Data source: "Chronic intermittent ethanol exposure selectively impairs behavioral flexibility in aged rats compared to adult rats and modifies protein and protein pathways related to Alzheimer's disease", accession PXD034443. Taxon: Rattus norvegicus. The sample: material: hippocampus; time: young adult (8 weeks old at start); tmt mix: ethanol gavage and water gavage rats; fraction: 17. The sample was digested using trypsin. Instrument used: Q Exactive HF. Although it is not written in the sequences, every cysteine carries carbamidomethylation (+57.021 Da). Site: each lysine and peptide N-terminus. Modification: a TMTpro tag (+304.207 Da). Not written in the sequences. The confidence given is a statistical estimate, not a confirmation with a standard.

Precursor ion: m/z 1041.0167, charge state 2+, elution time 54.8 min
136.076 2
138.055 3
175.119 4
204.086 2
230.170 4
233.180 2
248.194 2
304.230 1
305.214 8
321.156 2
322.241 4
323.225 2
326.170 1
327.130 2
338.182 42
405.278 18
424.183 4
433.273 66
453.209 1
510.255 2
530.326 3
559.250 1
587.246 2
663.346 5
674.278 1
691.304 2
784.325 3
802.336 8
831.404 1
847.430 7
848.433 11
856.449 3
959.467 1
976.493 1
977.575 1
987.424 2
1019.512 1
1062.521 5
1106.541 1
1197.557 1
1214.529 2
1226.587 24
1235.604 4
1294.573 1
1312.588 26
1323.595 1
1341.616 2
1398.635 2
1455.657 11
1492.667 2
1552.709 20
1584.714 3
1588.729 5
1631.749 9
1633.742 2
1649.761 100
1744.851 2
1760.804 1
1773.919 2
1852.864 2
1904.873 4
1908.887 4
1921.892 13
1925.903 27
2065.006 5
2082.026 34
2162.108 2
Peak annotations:
* 175.119 = y1 +R
* 338.182 = y2 +Y
* 453.209 = y3 +D
* 663.346 = y5 +PL
* 847.430 = y7 +PS
* 1062.521 = y9 +SQ
* 433.273 = b1 +Q
* 530.326 = b2 +P
* 856.449 = b6
* 1019.512 = b7 +Y
* 1106.541 = b8 +S
* 321.156 = y2-NH3
* 1323.595 = y11-NH3
* 405.278 = a1
* 326.170 = PLD internal
* 327.130 = PGGD internal
* 424.183 = PPGGD internal
* 510.255 = PSPLD internal
* 587.246 = PPGGDY internal
* 136.076 = imm(Y)
* 305.214 = whole tag
Putative IDs:
#1 QPPGGDYSQPSPLDYR | firm
Modifications: only the fixed ones
Chemical formula: C86[13C]7H138N22[15N]2O30
Calculated monoisotopic mass: 2080.0186 Da
Error: +0.1 ppm
Share of listed intensity explained: 33%
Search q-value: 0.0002
From protein: Membrane-associated guanylate kinase, WW and PDZ domain-containing protein 2 (Magi2, O88382)
Position in protein: 1102-1117
Organism: Rattus norvegicus
Observed mass: 2080.019 Da
Residues whose order the peaks leave open: P3-D6, P10-S11, P12-L13